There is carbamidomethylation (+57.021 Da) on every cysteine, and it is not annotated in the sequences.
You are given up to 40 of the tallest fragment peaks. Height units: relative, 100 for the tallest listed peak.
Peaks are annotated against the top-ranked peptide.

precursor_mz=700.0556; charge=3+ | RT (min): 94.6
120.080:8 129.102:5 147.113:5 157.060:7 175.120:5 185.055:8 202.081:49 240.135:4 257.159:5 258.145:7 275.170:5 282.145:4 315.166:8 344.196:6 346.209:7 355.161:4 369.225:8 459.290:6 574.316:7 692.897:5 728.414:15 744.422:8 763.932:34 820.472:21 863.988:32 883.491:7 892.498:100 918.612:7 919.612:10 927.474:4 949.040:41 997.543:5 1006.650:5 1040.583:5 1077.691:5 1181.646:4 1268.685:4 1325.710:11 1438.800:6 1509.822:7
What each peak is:
- y1, 147.113
- y2, 275.170
- y3, 346.209
- y4, 459.290
- y5, 574.316
- y7, 744.422
- y12++, 692.897
- y13++, 728.414
- y14++, 763.932
- y15++, 820.472
- y16++, 863.988
- y17++, 892.498
- y18++, 949.040
- b2, 202.081
- b3, 315.166
- y1-H2O, 129.102
- y2-H2O, 257.159
- y2-NH3, 258.145
- y13-NH3, 1438.800
- y14-NH3, 1509.822
- y17-H2O++, 883.491
- y19-NH3++, 997.543
- b2-NH3, 185.055
- b4-NH3, 355.161
Candidate: SNLGSLAALREELGLDLAQK (near certain, 99%)
Mods: none
Elemental formula: C90H156N26O31
Theoretical neutral mass: 2097.1430 Da
Organism: Toxoplasma gondii
Residues the ladder does not order: S1-N2, L9-L13, G14-L15

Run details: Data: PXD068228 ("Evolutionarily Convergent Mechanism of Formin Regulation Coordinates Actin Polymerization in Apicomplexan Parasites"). Sample origin: Toxoplasma gondii ME49. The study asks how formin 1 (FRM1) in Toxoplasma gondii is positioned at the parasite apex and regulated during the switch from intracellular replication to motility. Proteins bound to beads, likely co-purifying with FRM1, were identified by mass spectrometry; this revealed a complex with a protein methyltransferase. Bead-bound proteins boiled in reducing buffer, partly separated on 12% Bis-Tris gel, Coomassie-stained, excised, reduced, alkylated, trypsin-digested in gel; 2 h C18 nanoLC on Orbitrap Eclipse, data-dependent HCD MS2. Sample details: strain: ME49; extract: in-gel tryptic digest. Proteins were cut into peptides with trypsin. These spectra were measured on Orbitrap Eclipse.